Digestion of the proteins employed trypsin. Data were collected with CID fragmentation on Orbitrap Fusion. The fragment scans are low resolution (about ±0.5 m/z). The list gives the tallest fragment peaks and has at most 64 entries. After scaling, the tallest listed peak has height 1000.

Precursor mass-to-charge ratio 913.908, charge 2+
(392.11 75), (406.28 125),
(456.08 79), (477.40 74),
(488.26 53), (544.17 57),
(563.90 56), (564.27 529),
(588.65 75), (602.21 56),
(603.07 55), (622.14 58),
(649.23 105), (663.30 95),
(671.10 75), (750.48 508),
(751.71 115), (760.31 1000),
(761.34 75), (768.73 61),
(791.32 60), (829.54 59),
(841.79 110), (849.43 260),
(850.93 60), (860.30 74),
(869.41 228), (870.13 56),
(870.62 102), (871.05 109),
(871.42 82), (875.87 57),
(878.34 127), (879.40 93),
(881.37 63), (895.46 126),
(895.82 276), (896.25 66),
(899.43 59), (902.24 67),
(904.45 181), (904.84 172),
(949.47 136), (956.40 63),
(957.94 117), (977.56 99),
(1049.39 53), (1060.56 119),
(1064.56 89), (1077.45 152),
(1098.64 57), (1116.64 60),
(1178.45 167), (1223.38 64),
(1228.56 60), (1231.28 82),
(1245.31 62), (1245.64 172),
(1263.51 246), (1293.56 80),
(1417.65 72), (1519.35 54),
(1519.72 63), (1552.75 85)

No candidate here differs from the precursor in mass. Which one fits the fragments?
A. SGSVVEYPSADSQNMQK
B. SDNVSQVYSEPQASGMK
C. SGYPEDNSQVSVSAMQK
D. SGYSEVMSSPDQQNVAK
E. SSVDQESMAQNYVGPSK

SGYPEDNSQVSVSAMQK, option C. b and y ions that find a matching peak: 5 for A, 2 for B, 18 for C, 6 for D and 1 for E.

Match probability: 99%
Annotation:
* 406.28 = y3
* 477.40 = y4
* 564.27 = y5
* 649.23 = b6
* 663.30 = y6
* 750.48 = y7
* 760.31 = y14 2+
* 841.79 = y15 2+
* 849.43 = y8
* 904.84 = precursor-H2O 2+
* 977.56 = y9
* 1049.39 = a10
* 1064.56 = y10
* 1077.45 = b10
* 1178.45 = y11
* 1263.51 = b12
* 1293.56 = y12
* 1519.72 = y14
* 1552.75 = b15